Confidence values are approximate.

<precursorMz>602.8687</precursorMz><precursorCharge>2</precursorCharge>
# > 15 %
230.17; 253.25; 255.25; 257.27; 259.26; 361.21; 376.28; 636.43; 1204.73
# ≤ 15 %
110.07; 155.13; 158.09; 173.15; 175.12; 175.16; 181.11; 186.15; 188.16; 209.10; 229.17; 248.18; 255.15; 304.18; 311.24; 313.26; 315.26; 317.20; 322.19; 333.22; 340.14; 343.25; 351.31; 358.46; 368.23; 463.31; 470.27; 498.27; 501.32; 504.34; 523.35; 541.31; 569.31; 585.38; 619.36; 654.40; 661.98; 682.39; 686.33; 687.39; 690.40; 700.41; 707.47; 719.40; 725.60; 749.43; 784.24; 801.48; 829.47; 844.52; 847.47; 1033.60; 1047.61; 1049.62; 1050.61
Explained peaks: 230.17 [whole tag], 1204.73 [precursor], 376.28 [y(1)], 636.43 [y(3)], 569.31 [b(7)], 498.27 [b(6)], 523.35 [y(2)], 707.47 [y(4)], 682.39 [b(8)], 829.47 [b(9)], 801.48 [a(9)]
Sequence: LGGRGGALFK[+229.1629], 45% or something else, 55%
Observed mass: 1203.723 Da

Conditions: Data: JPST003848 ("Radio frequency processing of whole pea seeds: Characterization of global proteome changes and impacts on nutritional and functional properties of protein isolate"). Derived from Lathyrus oleraceus subsp. oleraceus. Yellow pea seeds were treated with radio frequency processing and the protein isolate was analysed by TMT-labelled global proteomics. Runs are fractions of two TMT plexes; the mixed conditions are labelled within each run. Sample conditions: material: seed protein isolate. The protease here was trypsin. Instrument of acquisition: Q Exactive.